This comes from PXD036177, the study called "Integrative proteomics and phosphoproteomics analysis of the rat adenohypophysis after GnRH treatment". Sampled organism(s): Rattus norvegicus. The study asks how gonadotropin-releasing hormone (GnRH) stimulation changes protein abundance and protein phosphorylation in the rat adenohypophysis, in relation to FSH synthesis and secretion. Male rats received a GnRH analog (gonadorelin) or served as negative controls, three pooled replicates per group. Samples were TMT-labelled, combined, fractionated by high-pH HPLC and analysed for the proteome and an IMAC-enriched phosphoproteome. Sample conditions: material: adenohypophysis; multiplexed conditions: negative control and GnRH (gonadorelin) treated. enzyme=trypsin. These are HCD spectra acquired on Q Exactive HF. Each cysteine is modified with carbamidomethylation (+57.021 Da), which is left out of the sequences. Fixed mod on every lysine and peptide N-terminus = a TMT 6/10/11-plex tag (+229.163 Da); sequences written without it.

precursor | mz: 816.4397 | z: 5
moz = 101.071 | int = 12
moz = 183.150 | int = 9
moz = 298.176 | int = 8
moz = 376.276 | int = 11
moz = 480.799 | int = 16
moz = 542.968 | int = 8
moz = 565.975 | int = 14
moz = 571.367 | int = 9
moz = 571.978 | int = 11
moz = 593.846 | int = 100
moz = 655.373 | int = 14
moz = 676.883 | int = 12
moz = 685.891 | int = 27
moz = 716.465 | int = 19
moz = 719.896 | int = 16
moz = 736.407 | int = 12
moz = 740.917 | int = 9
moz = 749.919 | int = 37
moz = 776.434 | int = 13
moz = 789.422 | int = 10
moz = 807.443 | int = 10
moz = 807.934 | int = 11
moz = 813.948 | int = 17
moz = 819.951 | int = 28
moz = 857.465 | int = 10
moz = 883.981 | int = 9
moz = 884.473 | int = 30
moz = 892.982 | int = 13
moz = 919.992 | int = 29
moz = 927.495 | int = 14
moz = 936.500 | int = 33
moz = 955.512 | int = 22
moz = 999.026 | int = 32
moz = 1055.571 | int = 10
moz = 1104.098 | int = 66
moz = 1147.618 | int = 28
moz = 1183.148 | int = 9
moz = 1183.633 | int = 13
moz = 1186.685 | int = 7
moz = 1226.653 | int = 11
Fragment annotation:
655.37 → y13++
719.90 → y14++
776.43 → y15++
819.95 → y16++
884.47 → y17++
919.99 → y18++
955.51 → y19++
999.03 → y20++
1055.57 → y21++
1104.10 → y22++
736.41 → y22+++
1147.62 → y23++
1226.65 → y25++
480.80 → b5++
1186.69 → b7+
593.85 → b7++
685.89 → b9++
749.92 → b10++
813.95 → b11++
857.47 → b12++
892.98 → b13++
936.50 → b14++
676.88 → b9-H2O++
740.92 → b10-H2O++
883.98 → b13-H2O++
927.50 → b14-H2O++
298.18 → int(SPL)
101.07 → immonium Q
Possible sequences:
* KANSTPEPSQQSASPLSAAESLESPGSNRPVVAGLR: 90%
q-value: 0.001
Measured neutral mass: 4077.162 Da